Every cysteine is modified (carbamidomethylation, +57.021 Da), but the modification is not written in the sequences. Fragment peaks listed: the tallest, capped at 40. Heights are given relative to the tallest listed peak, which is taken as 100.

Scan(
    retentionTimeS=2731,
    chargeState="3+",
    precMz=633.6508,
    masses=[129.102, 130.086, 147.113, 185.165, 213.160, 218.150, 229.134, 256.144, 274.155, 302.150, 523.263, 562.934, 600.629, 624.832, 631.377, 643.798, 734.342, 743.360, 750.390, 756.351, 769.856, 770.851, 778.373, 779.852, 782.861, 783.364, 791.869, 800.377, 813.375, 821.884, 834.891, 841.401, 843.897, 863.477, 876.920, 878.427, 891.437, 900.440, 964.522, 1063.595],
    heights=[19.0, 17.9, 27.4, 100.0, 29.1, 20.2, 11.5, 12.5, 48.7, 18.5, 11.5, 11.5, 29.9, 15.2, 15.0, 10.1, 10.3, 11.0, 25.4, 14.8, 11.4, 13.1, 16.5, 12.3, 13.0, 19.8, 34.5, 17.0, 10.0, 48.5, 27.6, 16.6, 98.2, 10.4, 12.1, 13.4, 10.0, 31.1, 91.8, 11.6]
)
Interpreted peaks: 147.113 (y1), 218.150 (y2), 631.377 (y7), 643.798 (y13++), 800.377 (y16++), 843.897 (y17++), 562.934 (y17+++), 900.440 (y18++), 600.629 (y18+++), 213.160 (b2), 129.102 (y1-H2O), 130.086 (y1-NH3), 791.869 (y16-NH3++), 834.891 (y17-H2O++), 891.437 (y18-H2O++), 185.165 (a2)
Putative IDs:
#1 VLSDVVTSTVNDAATAVAK and a calcium ion in place of two protons (+37.947 Da), position not fixed by the fragments (prob. 40%)
#2 other (prob. 60%)

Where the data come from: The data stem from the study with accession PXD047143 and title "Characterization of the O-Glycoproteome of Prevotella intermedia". The biological source of the sample is Prevotella intermedia ATCC 25611 = DSM 20706. Sample details: strain: ATCC 25611. The digest was prepared with trypsin. The instrument in this experiment was Orbitrap Fusion Lumos.